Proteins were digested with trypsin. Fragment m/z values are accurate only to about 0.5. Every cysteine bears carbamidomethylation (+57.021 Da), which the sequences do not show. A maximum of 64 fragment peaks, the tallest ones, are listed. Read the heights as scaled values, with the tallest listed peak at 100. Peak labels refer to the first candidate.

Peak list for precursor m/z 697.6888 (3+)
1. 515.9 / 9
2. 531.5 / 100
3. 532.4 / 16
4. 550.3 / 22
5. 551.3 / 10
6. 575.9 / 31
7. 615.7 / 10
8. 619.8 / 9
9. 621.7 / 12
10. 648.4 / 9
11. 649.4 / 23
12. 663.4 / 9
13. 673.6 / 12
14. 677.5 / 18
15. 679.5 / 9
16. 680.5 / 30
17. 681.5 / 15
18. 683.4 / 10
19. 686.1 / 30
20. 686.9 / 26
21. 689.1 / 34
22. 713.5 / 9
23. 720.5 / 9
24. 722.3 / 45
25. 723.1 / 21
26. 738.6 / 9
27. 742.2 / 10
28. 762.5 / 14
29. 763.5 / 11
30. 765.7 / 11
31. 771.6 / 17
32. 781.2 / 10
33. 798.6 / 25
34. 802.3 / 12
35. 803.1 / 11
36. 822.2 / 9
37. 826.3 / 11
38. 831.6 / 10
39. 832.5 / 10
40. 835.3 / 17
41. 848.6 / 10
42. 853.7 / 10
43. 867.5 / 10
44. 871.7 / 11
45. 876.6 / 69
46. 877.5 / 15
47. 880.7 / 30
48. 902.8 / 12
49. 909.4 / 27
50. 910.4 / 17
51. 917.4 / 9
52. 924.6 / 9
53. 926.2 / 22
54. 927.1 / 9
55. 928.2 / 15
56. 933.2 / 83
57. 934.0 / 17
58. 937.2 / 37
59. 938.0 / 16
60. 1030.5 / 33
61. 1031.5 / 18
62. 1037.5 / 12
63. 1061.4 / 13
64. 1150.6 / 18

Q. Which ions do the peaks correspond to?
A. 515.9 [b9^2+], 531.5 [y9^2+], 550.3 [y4], 551.3 [y4 isotope], 649.4 [y5], 686.1 [b12^2+], 720.5 [y6], 722.3 [b13^2+], 771.6 [b14^2+ or y13-H2O^2+], 835.3 [y7], 880.7 [y15^2+], 937.2 [y16^2+], 1030.5 [b9], 1031.5 [b9 isotope], 1061.4 [y9]

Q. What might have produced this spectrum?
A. AFIVTHYPTPEDAVDFLR - 99%

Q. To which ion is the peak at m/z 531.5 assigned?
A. The peak at m/z 531.5 is the ion y9^2+, which here means the last 9 residues (PEDAVDFLR), charge 2+.